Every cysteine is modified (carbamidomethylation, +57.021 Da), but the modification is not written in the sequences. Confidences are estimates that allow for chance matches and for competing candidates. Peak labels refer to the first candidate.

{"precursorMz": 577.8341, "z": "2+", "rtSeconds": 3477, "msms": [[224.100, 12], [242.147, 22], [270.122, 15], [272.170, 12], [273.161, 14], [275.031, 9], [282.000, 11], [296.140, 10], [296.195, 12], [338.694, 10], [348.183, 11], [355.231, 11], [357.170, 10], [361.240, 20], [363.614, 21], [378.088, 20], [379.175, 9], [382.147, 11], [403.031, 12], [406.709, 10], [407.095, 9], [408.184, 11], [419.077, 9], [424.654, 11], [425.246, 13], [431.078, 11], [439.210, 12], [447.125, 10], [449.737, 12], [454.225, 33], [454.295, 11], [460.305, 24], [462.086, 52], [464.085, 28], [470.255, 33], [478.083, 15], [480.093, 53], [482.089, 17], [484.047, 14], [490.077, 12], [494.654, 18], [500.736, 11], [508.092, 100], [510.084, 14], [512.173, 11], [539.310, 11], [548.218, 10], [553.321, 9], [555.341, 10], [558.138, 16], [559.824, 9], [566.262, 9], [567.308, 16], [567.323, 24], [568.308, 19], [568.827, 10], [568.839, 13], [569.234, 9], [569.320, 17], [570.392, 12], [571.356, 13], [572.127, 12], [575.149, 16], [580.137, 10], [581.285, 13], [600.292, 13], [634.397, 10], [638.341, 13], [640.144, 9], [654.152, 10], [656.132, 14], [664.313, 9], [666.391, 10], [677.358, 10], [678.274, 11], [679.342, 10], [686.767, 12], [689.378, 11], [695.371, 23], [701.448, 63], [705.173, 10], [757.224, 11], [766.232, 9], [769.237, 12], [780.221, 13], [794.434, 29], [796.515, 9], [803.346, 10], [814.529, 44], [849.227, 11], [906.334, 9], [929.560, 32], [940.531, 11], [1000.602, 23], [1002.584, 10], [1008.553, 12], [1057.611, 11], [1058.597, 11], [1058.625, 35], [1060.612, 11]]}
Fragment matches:
  361.24 y3
  460.31 y4
  701.45 y6
  814.53 y7
  929.56 y8
  1000.60 y9
  1057.61 y10
  454.23 b5
  567.31 b6
  695.37 b7
  794.43 b8
  1008.55 b10
  796.52 y7-H2O
  677.36 b7-H2O
  539.31 a6
  568.84 prec-H2O 2+
  569.32 prec-NH3 2+
  355.23 int(LLQ)
  357.17 int(GADL)
  454.30 int(LLQV)
  470.26 int(DLLQ)
Top hit: PGADLLQVLTK (confidence 99%)
PTMs: none; Molecular formula: C52H91N13O16; Theoretical neutral mass: 1153.6707 Da; Precursor error: -14.7 ppm; Explained intensity: 28%; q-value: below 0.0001; Precursor neutral mass: 1153.654 Da; Cleavage: one end was not made by the enzyme; Residues the ladder does not order: L9-T10

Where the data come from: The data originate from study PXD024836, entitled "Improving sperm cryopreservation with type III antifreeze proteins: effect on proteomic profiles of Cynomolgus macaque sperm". Digestion of the proteins employed trypsin. Instrument | timsTOF Pro.